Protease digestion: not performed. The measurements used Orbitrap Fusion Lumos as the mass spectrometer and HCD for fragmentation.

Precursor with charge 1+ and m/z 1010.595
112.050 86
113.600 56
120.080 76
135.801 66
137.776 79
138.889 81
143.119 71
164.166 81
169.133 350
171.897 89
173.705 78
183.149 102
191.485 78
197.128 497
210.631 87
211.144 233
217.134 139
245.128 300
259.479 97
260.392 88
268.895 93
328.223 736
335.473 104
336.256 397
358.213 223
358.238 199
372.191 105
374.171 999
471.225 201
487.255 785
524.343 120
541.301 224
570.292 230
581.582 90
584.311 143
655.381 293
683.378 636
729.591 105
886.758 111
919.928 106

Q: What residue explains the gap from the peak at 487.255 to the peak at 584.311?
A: Gap: 97.056 | Match: proline (P) | Residue mass: 97.053

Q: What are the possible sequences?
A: LPFEPVPVI
Estimated confidence: confident, 99%
Runners-up: none in contention

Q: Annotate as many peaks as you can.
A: F immonium at 120.080 | a2+ at 183.149 | b2+ at 211.144 | y3+ at 328.223 | b3+ at 358.213 | internal PFE at 374.171 | internal PFEP at 471.225 | b4+ at 487.255 | y5+ at 524.343 | internal PFEPV at 570.292 | b5+ at 584.311 | a6+ at 655.381 | b6+ at 683.378

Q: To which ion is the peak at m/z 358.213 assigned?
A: You are looking at b3+ at m/z 358.213, which corresponds to the first 3 residues (LPF), charge 1+.

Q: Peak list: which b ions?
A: b2, b3, b4, b5 and b6.

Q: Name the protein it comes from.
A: Leucine--tRNA ligase, cytoplasmic (LARS1, Q9P2J5), residues 424 to 432.

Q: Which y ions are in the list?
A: y3 and y5.